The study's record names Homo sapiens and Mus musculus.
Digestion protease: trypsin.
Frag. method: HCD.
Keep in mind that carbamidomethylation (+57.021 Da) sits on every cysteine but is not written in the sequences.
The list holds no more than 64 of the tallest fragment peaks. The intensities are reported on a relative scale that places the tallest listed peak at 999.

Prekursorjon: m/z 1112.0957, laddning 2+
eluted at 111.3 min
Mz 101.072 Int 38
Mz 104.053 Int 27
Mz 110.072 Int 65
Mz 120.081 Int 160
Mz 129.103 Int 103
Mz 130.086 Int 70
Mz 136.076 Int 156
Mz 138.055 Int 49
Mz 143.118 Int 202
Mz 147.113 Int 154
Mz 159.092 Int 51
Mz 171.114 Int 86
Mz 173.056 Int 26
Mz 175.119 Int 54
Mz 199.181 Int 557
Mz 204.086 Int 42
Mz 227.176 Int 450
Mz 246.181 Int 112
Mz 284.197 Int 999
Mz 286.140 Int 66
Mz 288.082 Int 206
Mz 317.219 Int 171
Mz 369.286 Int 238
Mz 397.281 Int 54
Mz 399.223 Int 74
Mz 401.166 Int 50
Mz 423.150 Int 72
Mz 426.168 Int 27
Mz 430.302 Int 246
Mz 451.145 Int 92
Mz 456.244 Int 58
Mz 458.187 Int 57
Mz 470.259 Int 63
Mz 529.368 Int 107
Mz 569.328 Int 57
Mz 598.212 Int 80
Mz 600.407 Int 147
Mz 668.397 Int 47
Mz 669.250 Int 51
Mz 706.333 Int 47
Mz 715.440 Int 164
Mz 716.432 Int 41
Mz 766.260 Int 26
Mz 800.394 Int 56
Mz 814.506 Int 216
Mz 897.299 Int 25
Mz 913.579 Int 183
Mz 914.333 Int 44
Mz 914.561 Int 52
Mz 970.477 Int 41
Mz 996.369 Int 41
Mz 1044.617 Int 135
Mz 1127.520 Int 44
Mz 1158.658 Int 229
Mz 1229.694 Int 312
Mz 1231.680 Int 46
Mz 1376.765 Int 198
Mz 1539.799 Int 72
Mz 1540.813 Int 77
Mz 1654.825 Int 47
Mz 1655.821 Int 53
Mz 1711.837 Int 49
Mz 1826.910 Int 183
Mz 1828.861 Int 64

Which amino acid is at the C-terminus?
K = lysine.

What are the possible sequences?
IIGIN[Deamidated]GDYFANMVVDAVLAVK, 85%

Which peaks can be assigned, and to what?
{"284.197": "b3", "199.181": "a2", "227.176": "b2", "1229.694": "y12", "430.302": "y4", "369.286": "a4", "1158.658": "y11", "814.506": "y8", "288.082": "internal-N[Deamidated]GD", "143.118": "internal-IG-CO", "1376.765": "y13", "1826.910": "y17", "913.579": "y9", "317.219": "y3", "715.440": "y7", "120.081": "immonium F", "136.076": "immonium Y", "147.113": "y1", "600.407": "y6", "1044.617": "y10", "246.181": "y2", "529.368": "y5", "129.103": "y1-H2O", "451.145": "internal-N[Deamidated]GDY", "171.114": "internal-IG", "1540.813": "y14 isotope", "399.223": "internal-IGIN[Deamidated]", "1539.799": "y14", "130.086": "y1-NH3", "286.140": "internal-GIN[Deamidated]", "569.328": "b6", "397.281": "b4", "1655.821": "y15 isotope", "401.166": "internal-IN[Deamidated]GD", "1654.825": "y15", "104.053": "immonium M", "426.168": "internal-DYF", "173.056": "internal-N[Deamidated]G"}

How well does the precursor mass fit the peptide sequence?
The theoretical value, m/z 1112.0901, yields a relative error of +5.0 ppm.

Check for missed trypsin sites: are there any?
Count: 0.

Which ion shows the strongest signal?
m/z 284.197 represents b3, namely the first 3 residues (IIG), charge 1+.